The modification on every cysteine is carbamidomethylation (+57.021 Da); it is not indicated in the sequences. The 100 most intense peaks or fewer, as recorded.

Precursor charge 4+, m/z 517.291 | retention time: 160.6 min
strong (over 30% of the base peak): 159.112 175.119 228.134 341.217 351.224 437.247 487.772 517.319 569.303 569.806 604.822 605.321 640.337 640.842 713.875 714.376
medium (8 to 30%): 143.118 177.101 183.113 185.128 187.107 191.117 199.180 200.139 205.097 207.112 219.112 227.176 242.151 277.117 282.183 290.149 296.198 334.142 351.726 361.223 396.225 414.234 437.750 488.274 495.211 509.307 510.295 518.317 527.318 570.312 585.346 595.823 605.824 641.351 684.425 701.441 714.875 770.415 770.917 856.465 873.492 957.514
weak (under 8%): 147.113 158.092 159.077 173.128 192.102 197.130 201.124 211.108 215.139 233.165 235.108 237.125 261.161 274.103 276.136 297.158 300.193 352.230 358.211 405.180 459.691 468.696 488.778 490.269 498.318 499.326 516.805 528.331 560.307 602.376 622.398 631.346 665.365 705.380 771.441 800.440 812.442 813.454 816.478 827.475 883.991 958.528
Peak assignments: 158.092: y1-NH3, 159.077: internal TG, 159.112: a2, 175.119: y1, 185.128: internal AL, 187.107: b2, 191.117: internal FA-CO, 199.180: internal LL-CO, 200.139: internal IN-CO, 207.112: internal AY-CO, 219.112: internal FA, 227.176: internal LL, 228.134: internal IN, 233.165: internal LF-CO, 235.108: internal AY, 261.161: internal LF, 274.103: internal TGD, 282.183: b3-H2O, 290.149: internal FAA, 300.193: b3, 341.217: internal INL, 351.224: y6++, 351.726: y6++ isotope, 352.230: y6++ 2nd isotope, 396.225: b4-H2O, 414.234: b4, 437.247: y8++, 437.750: y8++ isotope, 487.772: y9++, 488.274: y9++ isotope, 488.778: y9++ 2nd isotope, 498.318: y4-NH3, 499.326: a5, 509.307: b5-H2O, 510.295: b5-NH3, 527.318: b5, 569.303: y10++, 569.806: y10++ isotope, 570.312: y10++ 2nd isotope, 585.346: y5-NH3, 595.823: y11-H2O++, 602.376: y5, 604.822: y11++, 605.321: y11++ isotope, 605.824: y11++ 2nd isotope, 622.398: b6-H2O, 640.337: y12++, 640.842: y12++ isotope, 701.441: y6, 713.875: y13++, 714.376: y13++ isotope, 714.875: y13++ 2nd isotope, 770.415: y14++, 770.917: y14++ isotope, 856.465: y8-NH3, 873.492: y8, 957.514: y9-NH3
Ranked matches:
  SVINLLFAAYTGDVSALRR (99%)
Modifications: none
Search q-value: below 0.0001
From protein: Glutaminase kidney isoform, mitochondrial (Gls, D3Z7P3)
Taxon: Mus musculus
Order not fixed by the main ion series: S1-V2, G12-D13, S15-R18

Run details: Source species: Mus musculus. Sample conditions: genotype: wild type. The protein sample was treated with trypsin for digestion. The fragmentation method was HCD, and the measurements were made on Q Exactive Plus.